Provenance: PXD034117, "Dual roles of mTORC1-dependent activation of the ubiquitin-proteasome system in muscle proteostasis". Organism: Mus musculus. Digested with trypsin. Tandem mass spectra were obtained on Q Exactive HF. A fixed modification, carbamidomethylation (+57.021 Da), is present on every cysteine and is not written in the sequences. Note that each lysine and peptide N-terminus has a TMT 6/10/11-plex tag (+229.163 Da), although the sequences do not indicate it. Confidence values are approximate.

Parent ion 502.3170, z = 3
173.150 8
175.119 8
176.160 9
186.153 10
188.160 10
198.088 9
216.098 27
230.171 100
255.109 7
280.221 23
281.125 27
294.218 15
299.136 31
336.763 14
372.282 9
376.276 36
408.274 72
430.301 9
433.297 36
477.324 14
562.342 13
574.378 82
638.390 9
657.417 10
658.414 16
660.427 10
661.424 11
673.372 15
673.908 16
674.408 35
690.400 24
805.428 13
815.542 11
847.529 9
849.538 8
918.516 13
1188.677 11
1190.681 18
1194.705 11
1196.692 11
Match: KIDQEGK [very strong]
Precursor error: +4.1 ppm; Share of listed intensity explained: 42%; Backbone bonds with an ion: 6 of 6; Species: Mus musculus; Order not fixed by the main ion series: none
Interpreted peaks:
- 376.276: y1+
- 433.297: y2+
- 562.342: y3+
- 690.400: y4+
- 805.428: y5+
- 918.516: y6+
- 294.218: b1++
- 815.542: b3+
- 408.274: b3++
- 673.372: y4-NH3+
- 230.171: cleaved tag